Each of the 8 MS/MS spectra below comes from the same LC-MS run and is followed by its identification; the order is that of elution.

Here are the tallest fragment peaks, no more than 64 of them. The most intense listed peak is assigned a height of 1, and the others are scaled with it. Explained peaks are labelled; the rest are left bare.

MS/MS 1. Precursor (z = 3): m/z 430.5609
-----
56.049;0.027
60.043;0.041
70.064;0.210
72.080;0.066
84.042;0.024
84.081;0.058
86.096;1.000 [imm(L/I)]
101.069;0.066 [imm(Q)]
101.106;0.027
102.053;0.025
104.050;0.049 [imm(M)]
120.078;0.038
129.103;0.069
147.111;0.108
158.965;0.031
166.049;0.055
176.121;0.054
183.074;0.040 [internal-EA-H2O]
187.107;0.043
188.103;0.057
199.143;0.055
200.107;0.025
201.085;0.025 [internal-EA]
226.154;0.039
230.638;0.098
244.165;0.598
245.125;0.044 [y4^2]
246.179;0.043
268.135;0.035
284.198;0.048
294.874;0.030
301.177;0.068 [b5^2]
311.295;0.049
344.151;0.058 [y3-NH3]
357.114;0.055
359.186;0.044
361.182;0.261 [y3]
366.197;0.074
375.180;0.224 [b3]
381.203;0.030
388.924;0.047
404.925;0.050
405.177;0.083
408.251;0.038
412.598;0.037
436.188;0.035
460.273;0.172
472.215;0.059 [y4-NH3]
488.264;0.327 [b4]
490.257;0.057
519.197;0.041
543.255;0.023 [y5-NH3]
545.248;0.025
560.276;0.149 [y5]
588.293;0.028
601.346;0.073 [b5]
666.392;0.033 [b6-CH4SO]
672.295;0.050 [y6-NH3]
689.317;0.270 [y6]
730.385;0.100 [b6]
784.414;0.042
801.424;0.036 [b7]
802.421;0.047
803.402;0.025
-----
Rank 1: RAM[+15.9949]ILEAQGER - almost certain, 99%
Neutral mass: 1288.661 Da; Order not fixed by the main ion series: R1-M3, G9-R11

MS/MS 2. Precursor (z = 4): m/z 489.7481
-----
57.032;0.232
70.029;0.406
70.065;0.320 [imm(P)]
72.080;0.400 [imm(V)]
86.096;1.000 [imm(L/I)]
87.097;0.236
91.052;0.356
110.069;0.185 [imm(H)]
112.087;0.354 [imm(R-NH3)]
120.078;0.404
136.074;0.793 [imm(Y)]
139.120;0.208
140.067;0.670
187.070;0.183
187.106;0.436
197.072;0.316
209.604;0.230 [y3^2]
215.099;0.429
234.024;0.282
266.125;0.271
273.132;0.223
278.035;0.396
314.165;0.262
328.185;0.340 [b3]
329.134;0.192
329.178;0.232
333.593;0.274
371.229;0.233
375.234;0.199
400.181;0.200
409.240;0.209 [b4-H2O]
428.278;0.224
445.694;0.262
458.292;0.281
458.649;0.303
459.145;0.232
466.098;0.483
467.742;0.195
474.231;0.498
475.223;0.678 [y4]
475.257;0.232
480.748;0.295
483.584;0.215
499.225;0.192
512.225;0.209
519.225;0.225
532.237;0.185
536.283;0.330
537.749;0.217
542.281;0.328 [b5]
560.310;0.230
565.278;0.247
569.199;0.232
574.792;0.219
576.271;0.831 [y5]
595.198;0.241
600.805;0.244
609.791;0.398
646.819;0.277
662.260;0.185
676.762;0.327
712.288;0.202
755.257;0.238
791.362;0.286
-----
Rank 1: IDVVDALHQPEYTGENR - highly likely, 90%
Neutral mass: 1954.963 Da; Order not fixed by the main ion series: I1-V3, V4-D5, A6-Y12, E15-R17

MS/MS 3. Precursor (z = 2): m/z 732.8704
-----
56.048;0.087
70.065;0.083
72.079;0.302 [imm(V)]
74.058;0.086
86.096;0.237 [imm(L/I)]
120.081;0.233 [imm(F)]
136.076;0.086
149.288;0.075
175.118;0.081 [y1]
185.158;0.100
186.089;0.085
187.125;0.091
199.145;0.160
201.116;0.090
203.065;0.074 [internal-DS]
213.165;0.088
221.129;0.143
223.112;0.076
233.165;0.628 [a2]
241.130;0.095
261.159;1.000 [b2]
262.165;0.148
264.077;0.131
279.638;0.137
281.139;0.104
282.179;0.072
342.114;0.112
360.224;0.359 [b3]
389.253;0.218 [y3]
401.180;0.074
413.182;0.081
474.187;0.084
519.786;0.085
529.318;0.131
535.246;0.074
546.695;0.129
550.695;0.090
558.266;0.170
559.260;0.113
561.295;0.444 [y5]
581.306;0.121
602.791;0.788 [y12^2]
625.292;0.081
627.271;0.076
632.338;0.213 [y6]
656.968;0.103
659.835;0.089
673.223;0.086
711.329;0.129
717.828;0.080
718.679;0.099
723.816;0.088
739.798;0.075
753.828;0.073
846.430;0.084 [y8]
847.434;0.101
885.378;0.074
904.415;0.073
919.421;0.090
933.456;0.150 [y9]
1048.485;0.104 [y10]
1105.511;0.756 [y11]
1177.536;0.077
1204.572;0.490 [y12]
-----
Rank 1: FLVGDSDVAGDITR - almost certain, 99%
Neutral mass: 1463.726 Da; Order not fixed by the main ion series: F1-L2, D7-V8, G10-D11, I12-T13

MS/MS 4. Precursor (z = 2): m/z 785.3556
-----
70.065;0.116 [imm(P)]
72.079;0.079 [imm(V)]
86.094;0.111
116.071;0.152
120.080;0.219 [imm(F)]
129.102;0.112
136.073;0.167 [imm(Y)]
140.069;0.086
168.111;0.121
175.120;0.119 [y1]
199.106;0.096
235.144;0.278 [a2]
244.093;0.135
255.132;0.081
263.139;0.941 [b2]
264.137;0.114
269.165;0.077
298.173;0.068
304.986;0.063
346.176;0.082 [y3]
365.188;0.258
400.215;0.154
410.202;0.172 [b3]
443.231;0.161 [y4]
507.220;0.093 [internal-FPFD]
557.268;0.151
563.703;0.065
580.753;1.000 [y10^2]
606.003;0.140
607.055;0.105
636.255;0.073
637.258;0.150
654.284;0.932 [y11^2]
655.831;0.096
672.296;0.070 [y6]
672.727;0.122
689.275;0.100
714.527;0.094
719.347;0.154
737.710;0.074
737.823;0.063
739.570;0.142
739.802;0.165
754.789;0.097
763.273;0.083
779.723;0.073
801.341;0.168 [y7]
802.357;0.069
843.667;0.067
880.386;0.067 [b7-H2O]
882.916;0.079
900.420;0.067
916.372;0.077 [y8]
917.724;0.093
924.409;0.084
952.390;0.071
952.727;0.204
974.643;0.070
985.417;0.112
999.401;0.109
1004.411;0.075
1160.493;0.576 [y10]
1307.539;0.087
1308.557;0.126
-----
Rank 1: VYFPFDEDNPNGR - almost certain, 99%
Neutral mass: 1568.697 Da; Order not fixed by the main ion series: V1-Y2, P4-F5, D8-N9, N11-G12

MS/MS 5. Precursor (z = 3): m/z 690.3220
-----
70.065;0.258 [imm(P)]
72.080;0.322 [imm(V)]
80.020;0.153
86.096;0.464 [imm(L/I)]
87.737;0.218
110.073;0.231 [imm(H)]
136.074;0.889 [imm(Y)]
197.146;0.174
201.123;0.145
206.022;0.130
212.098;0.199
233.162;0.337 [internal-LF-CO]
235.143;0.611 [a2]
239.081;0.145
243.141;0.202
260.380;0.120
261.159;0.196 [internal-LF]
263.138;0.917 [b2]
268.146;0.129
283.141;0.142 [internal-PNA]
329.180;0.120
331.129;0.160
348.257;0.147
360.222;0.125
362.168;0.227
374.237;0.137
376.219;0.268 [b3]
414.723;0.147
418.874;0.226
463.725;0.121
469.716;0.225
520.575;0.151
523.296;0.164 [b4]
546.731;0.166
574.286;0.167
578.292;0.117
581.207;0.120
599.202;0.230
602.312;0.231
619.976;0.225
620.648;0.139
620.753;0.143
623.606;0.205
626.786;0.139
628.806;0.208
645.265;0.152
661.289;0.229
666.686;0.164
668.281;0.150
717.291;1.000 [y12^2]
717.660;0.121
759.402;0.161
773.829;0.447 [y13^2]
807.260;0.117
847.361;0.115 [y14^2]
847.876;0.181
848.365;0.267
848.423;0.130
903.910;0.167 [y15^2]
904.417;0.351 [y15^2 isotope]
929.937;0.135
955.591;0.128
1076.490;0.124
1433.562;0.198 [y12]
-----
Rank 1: VYLFIPNAGHDEEMYDR - highly likely, 90%
Neutral mass: 2067.944 Da; Order not fixed by the main ion series: V1-Y2, P6-R17

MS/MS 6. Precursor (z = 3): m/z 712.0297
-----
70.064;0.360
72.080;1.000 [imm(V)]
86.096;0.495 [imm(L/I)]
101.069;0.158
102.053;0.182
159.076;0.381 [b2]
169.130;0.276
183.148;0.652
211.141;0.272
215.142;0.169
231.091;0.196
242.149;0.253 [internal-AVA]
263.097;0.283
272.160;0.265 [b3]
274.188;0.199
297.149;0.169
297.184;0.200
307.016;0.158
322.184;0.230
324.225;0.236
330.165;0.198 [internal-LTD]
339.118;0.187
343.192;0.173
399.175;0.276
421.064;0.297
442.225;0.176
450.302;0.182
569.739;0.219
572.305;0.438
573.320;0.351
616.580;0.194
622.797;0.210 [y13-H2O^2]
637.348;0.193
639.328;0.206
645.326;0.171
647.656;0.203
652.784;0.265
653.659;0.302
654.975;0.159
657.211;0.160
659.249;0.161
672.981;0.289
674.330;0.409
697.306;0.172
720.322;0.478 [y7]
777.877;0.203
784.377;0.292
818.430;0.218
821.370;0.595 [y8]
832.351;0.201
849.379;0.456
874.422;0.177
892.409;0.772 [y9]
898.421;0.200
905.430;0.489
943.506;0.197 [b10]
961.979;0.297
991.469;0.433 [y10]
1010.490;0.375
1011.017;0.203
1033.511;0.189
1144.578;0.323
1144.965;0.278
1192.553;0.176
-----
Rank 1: SALTDLGLTAEAVATDSNATGR - highly likely, 90%
Neutral mass: 2133.067 Da; Order not fixed by the main ion series: S1-A2, T4-A10, E11-A12, D16-R22

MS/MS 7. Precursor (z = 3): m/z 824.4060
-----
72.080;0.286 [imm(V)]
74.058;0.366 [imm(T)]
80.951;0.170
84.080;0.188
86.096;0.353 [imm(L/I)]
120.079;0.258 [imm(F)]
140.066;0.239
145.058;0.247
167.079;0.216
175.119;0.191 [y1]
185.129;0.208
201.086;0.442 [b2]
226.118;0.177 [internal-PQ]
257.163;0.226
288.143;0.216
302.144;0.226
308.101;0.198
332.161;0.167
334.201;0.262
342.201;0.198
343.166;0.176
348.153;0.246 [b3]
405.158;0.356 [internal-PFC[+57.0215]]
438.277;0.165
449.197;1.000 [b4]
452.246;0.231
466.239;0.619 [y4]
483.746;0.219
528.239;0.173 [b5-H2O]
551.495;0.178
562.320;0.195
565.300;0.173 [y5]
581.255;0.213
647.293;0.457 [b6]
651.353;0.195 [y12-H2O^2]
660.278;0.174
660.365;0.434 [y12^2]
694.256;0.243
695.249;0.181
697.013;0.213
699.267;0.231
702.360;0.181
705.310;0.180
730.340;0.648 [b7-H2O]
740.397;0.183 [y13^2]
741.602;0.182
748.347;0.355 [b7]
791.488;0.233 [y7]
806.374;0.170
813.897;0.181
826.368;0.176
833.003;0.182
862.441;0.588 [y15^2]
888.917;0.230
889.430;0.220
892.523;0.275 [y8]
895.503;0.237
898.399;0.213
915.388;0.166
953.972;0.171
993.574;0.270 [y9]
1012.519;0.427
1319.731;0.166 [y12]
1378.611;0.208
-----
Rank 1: AEFTPTTPFC[+57.0215]PQTTTLIVGSFR - highly likely, 90%
Neutral mass: 2470.196 Da; Order not fixed by the main ion series: A1-E2, P5-T6, P8-F9, P11-T13, G19-F21

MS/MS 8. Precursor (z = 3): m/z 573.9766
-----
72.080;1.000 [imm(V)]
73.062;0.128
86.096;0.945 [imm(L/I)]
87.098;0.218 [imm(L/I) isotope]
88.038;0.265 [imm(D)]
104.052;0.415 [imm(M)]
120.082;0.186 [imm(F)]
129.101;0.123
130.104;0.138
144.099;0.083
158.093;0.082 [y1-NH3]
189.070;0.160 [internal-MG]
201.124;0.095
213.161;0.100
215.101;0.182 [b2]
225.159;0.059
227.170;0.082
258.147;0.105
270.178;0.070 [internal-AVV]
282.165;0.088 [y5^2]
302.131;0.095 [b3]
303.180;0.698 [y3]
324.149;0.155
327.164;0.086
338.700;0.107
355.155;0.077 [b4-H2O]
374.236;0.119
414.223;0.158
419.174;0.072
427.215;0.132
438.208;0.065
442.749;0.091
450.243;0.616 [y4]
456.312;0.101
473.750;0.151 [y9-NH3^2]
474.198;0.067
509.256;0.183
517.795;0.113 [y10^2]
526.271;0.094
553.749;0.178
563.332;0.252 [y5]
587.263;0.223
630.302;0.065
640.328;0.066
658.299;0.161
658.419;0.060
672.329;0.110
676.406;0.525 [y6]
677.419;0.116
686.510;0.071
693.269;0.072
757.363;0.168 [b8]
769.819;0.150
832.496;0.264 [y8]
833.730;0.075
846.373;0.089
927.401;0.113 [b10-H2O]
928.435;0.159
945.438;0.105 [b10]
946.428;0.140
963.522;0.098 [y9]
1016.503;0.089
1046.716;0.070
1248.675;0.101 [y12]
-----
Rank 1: VDSAVVDAMGVLLFGAR - almost certain, 99%
Neutral mass: 1718.908 Da; Order not fixed by the main ion series: V1-D2, A4-V5, V6-D7, G15-R17

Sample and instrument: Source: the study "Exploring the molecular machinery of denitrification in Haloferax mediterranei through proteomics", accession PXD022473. Taxon: Haloferax mediterranei ATCC 33500. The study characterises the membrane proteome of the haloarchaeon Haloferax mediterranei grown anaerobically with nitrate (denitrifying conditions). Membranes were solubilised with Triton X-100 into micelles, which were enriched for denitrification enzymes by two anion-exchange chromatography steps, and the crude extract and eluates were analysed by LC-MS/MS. The protease used was trypsin. Fragment ions were generated by CID.